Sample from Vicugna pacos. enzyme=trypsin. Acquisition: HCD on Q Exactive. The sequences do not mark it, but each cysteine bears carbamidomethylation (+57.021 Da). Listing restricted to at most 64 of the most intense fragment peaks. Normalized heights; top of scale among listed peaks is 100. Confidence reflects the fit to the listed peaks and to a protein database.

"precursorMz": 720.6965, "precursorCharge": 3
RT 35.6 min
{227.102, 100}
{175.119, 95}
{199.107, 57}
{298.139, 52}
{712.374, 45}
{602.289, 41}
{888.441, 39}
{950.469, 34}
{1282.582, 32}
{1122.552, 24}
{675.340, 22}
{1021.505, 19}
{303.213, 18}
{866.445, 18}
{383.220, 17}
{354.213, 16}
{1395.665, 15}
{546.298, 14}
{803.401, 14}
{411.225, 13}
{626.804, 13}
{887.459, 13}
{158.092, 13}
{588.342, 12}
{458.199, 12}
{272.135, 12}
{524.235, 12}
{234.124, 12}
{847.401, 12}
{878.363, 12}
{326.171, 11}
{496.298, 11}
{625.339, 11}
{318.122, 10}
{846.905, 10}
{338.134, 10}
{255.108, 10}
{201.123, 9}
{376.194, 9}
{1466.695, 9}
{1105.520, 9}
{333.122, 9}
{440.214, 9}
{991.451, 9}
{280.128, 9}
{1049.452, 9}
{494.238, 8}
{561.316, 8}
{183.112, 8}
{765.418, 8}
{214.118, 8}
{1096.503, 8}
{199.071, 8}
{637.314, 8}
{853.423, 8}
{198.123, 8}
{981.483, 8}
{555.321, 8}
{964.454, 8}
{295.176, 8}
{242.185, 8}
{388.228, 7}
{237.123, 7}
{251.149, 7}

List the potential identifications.
LKPEPEALCTAFQENEKR, confident, 99%

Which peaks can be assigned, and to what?
158.092 = y1-NH3, 175.119 = y1, 242.185 = b2, 280.128 = PEA-H2O internal, 298.139 = PEA internal, 303.213 = y2, 333.122 = CTA internal, 411.225 = PEAL internal, 524.235 = PEPEA internal, 546.298 = y4, 637.314 = PEPEAL internal, 675.340 = y5, 765.418 = b7, 803.401 = y6, 846.905 = y14^2, 847.401 = y14^2+i, 950.469 = y7, 1021.505 = y8, 1105.520 = y9-NH3, 1122.552 = y9, 1282.582 = y10, 1395.665 = y11, 1466.695 = y12

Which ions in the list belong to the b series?
b2 and b7.

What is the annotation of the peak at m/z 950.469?
For m/z 950.469, the assignment is y7: the last 7 residues (FQENEKR), charge 1+.

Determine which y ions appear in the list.
y1, y2, y4, y5, y6, y7, y8, y9, y10, y11, y12 and y14.